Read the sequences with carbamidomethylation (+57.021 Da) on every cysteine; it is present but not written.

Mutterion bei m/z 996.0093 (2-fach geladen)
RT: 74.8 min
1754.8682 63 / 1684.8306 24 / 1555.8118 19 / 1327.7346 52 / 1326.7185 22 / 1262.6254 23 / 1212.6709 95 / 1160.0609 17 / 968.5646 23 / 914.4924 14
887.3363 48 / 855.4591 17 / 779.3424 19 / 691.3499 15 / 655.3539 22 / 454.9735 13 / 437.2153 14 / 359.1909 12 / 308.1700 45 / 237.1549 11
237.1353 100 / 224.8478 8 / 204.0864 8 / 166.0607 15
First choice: VHAENNNPFLTVTHLER [confident, 99%]
Monoisotopic mass: 1990.0021 Da | Precursor error: +1.0 ppm | Explained intensity: 60% | Bonds covered: 8 of 16 | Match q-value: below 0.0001
Assignments:
ion	m/z
b2	237.1353
y10	1212.6709
y15	1754.8682
b3	308.1700
y8	968.5646
y11	1326.7185
y5	655.3539
b7	779.3424
y7	855.4591
b4	437.2153

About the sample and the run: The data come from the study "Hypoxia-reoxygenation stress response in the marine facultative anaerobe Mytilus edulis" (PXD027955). organism=Mytilus edulis. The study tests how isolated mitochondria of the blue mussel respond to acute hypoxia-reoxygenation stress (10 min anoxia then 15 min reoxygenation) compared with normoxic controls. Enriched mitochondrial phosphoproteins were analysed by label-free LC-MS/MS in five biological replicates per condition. Experimental condition: material: digestive gland mitochondria; extract: phosphoprotein enrichment; treatment: normoxic control. Peptides were produced with trypsin as the protease. Spectrometer: Q Exactive.